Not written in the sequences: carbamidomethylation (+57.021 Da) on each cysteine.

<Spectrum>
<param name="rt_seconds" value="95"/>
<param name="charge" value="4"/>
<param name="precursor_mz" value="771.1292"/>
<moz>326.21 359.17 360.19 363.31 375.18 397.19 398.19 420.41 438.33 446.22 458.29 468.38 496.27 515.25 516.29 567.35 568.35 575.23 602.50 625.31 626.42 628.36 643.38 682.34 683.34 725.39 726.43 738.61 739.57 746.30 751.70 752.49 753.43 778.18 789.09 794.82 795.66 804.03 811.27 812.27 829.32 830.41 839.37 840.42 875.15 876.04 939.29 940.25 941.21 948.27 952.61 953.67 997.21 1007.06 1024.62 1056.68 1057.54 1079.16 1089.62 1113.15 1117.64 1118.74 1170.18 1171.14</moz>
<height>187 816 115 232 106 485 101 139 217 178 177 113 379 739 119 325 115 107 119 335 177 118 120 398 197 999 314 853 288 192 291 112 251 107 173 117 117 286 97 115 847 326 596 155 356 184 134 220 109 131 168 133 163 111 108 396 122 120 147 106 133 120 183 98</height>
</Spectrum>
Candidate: INPIEDM(+15.99)PYDEN(+0.98)GTPVDIVLNPLGVPSR
Confidence in the match: 0.90
Modified residues: oxidation on M7 and deamidation on N12; Formula: C135H213N33O47S; Calculated monoisotopic mass: 3080.5012 Da; Mass error: -4.4 ppm; Explained intensity: 63%; Backbone bonds with an ion: 15 of 27; Measured neutral mass: 3080.488 Da
Peaks accounted for: y3 = 359.17; y3 M+1 = 360.19; y7(2+) = 363.31; b4 = 438.33; y4 = 458.29; y5 = 515.25; y5 M+1 = 516.29; b5 = 567.35; b5 M+1 = 568.35; y6 = 628.36; b6 = 682.34; b6 M+1 = 683.34; y7 = 725.39; y7 M+1 = 726.43; y14(2+) = 738.61; y15(2+) = 789.09; b14-H2O(2+) = 794.82; b14(2+) = 804.03; b7-NH3 = 812.27; b7 = 829.32; b7 M+1 = 830.41; y8 = 839.37; y8 M+1 = 840.42; y17(2+) = 875.15; y9 = 952.61; y19(2+) = 997.21; b18-H2O(2+) = 1007.06; b19-H2O(2+) = 1056.68; b20-H2O(2+) = 1113.15; b21-H2O(2+) = 1170.18

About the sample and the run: Peptides were produced with trypsin as the protease. For these measurements the instrument was LTQ Orbitrap Velos. Low-resolution MS/MS; allow 0.5 m/z on fragment masses.